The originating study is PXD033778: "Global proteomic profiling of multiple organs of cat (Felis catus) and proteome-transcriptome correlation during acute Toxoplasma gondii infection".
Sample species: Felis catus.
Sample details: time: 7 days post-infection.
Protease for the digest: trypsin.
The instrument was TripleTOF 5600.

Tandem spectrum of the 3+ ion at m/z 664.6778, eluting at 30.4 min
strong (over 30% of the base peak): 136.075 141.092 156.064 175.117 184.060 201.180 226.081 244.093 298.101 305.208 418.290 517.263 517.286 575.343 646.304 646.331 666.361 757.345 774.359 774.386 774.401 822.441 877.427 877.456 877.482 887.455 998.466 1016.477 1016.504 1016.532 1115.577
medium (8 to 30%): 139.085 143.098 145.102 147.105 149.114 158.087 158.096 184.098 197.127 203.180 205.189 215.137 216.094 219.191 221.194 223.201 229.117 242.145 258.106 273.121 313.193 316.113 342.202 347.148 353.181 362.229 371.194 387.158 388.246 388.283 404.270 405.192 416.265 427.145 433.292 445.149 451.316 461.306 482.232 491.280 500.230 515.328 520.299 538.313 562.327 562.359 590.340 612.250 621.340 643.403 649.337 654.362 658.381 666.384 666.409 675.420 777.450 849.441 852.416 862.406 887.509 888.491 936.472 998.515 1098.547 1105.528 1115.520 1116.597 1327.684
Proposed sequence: (+304.21)-GEYPAYASGGGYVIAGR
P(correct): 0.70
Measured neutral mass: 1991.012 Da
Labelled peaks:
* 136.075 = Y immonium
* 175.117 = y1+
* 305.208 = cleaved tag
* 362.229 = b1+
* 416.265 = y4+
* 491.280 = b2+
* 515.328 = y5+
* 822.441 = b5+
* 849.441 = y9+
* 936.472 = y10+